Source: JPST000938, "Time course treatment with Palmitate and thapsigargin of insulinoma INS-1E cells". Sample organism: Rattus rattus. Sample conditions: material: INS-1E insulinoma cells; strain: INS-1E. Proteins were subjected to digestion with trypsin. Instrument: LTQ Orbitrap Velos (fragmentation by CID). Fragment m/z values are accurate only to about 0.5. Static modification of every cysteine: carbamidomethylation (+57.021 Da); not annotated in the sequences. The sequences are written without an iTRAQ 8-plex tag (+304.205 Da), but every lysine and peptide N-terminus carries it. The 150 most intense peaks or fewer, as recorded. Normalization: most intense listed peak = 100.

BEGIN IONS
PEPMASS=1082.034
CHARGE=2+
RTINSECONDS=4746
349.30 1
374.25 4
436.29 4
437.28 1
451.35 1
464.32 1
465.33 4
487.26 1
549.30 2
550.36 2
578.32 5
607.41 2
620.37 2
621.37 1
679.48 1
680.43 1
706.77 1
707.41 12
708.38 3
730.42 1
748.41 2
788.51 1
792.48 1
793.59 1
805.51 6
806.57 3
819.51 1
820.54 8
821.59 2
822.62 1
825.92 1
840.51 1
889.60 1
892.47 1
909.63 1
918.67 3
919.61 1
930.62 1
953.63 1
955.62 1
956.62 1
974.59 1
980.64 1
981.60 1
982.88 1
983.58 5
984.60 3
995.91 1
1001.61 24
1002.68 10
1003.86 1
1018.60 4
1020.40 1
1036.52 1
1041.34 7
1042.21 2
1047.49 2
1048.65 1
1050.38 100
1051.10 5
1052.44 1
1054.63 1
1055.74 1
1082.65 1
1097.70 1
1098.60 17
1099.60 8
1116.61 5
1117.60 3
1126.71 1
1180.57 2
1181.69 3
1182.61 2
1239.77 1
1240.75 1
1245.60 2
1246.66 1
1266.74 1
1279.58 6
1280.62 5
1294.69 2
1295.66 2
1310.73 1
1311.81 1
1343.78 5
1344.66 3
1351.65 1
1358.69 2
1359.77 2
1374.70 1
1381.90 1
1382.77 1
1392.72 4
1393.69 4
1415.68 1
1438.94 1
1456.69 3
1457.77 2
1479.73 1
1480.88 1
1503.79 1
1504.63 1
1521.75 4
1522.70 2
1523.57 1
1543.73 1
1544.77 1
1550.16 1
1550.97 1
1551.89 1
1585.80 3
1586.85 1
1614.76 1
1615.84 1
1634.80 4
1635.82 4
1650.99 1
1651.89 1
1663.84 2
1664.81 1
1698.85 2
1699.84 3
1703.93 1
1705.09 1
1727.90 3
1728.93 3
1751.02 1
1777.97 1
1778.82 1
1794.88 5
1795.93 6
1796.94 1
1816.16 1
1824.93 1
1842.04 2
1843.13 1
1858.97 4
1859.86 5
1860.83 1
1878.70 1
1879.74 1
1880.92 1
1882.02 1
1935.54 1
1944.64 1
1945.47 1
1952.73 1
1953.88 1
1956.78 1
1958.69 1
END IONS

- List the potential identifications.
  CLEIYDM(+15.99)IGQAISSSR, probability 99%

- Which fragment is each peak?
  y4 at 436.29; y5 +I at 549.30; y6 +A at 620.37; y8 +GQ at 805.51; y9 +I at 918.67; y11 +DM(+15.99) at 1180.57; y12 +Y at 1343.78; y13 +I at 1456.69; y14 +E at 1585.80; b1 +C at 465.33; b2 +L at 578.32; b3 +E at 707.41; b4 +I at 820.54; b5 +Y at 983.58; b6 +D at 1098.60; b7 +M(+15.99) at 1245.60; b8 +I at 1358.69; b12 at 1727.90; a2 at 550.36; a12 at 1699.84; y6 13C at 621.37; b3 13C at 708.38; y8 13C at 806.57; b4 13C at 821.59; y9 13C at 919.61; b5 13C at 984.60; b6 13C at 1099.60; b7 13C at 1246.66; y12 13C at 1344.66; b8 13C at 1359.77; y13 13C at 1457.77; y14 13C at 1586.85; b12 13C at 1728.93

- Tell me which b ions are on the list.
  b1, b2, b3, b4, b5, b6, b7, b8 and b12.

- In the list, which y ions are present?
  y4, y5, y6, y8, y9, y11, y12, y13 and y14.